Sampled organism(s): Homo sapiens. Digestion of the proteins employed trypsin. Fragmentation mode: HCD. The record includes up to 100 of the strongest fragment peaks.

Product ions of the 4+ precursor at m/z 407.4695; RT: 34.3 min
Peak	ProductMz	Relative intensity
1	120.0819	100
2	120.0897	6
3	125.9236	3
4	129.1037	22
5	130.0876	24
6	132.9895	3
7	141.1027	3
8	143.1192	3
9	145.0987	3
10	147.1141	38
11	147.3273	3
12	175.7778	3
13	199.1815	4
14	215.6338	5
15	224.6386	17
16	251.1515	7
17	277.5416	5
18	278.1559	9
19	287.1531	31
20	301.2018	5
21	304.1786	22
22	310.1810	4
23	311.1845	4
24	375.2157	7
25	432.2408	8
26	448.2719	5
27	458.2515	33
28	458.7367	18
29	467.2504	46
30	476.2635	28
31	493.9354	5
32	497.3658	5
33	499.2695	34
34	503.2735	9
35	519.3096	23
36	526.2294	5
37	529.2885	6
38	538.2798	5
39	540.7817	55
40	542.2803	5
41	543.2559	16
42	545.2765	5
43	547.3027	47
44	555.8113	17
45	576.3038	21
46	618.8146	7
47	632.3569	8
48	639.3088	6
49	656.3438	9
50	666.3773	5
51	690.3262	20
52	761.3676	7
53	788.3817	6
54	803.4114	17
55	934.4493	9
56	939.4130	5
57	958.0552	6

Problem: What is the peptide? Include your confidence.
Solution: {"FRATAFQREELMK": "99%"}

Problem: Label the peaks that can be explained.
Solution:
* 147.1141 = y1
* 278.1559 = y2
* 467.2504 = y7++
* 540.7817 = y8++
* 576.3038 = y9++
* 493.9354 = y12+++
* 304.1786 = b2
* 375.2157 = b3
* 476.2635 = b4
* 547.3027 = b5
* 618.8146 = b10++
* 129.1037 = y1-H2O
* 130.0876 = y1-NH3
* 458.7367 = y7-NH3++
* 287.1531 = b2-NH3
* 458.2515 = b4-H2O
* 529.2885 = b5-H2O
* 448.2719 = a4
* 519.3096 = a5
* 432.2408 = int FQR
* 503.2735 = int AFQR
* 543.2559 = int QREE
* 120.0819 = imm(F)